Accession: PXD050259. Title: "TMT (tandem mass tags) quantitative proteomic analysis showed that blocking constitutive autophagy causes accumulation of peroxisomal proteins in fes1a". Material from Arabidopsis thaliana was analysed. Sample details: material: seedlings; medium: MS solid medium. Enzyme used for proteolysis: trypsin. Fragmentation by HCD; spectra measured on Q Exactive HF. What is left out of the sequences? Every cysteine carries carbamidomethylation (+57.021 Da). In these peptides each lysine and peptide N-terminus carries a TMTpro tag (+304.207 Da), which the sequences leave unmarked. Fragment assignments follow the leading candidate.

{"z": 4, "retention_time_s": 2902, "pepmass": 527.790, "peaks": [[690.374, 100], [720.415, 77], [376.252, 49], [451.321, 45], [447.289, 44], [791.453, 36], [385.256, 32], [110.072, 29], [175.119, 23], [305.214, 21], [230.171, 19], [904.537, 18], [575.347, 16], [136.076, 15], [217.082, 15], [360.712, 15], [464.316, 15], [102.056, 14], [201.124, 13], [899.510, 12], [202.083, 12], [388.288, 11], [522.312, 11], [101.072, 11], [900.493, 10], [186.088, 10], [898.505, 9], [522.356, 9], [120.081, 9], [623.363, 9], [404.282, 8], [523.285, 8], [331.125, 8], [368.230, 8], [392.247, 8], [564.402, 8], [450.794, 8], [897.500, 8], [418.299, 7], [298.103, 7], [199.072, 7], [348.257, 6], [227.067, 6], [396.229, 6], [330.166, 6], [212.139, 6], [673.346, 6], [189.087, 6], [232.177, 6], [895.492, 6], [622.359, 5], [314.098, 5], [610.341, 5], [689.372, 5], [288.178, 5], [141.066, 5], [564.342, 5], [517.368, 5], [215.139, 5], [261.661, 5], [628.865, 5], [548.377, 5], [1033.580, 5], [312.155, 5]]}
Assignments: imm(Q) = 101.072; imm(E) = 102.056; imm(H) = 110.072; y1+ = 175.119; internal-AN = 186.088; internal-SE-CO = 189.087; internal-SE-H2O = 199.072; internal-NS = 202.083; internal-SE = 217.082; y4++ = 261.661; cleaved tag = 305.214; internal-SEL-H2O = 312.155; internal-SEL = 330.166; internal-NSE = 331.125; a1+ = 348.257; y6++ = 360.712; y3-NH3+ = 368.230; b1+ = 376.252; y3+ = 385.256; y7++ = 396.229; b2+ = 447.289; y4+ = 522.312; p-H2O++++ = 523.285; b3+ = 575.347; y5+ = 623.363; b4-NH3+ = 673.346; b4+ = 690.374; y6+ = 720.415; y7+ = 791.453; y8+ = 904.537; y9+ = 1033.580
Candidate sequences:
1. AAQDIANSELAPTHPIR (prob. 0.99)
Elemental formula: C85[13C]7H151N25[15N]2O29
Calculated mass: 2107.1347 Da
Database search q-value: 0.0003
Measured neutral mass: 2107.131 Da